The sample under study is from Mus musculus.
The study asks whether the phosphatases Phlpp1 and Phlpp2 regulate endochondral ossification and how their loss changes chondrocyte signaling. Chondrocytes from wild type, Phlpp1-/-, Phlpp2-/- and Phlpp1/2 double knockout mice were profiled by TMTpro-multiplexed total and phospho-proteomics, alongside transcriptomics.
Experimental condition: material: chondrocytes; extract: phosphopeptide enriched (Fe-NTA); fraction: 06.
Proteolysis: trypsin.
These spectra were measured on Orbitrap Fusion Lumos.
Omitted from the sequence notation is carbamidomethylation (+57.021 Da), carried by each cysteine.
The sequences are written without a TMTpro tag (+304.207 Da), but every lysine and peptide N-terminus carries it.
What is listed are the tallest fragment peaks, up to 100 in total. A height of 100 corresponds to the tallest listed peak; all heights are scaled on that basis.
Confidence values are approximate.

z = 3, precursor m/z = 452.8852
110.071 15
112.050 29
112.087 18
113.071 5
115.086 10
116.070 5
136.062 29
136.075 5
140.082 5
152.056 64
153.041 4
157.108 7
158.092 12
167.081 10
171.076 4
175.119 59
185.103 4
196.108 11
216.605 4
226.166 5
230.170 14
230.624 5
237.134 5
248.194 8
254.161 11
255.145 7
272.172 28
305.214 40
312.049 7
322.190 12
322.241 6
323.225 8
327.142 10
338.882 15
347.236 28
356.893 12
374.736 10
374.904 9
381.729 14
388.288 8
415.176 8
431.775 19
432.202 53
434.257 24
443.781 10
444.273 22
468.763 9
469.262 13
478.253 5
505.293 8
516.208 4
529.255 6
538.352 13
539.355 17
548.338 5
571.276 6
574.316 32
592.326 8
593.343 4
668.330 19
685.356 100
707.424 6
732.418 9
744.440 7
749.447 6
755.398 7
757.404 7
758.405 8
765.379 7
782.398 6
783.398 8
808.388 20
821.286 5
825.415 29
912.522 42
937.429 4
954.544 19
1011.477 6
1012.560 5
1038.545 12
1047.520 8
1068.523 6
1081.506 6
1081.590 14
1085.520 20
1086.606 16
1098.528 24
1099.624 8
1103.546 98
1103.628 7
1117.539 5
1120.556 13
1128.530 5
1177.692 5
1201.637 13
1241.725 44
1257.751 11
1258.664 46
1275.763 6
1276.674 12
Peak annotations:
y1 +R	175.119
y3 +PC	432.202
y3++	216.605
y5 +PR	685.356
b1 +E	434.257
b2 +A	505.293
y1-H2O	157.108
y1-NH3	158.092
y3-NH3	415.176
y4-NH3	571.276
y5-NH3	668.330
y7-H3PO4	825.415
b3-H3PO4	574.316
R-NH3 immonium	112.087
whole tag	305.214
Peptide candidates:
* EAS(ph)PRPCR, 0.95
Monoisotopic mass: 1355.6342 Da
Precursor error: -0.3 ppm
Intensity explained: 27%
Bond coverage: 5 of 7
Precursor neutral mass: 1355.634 Da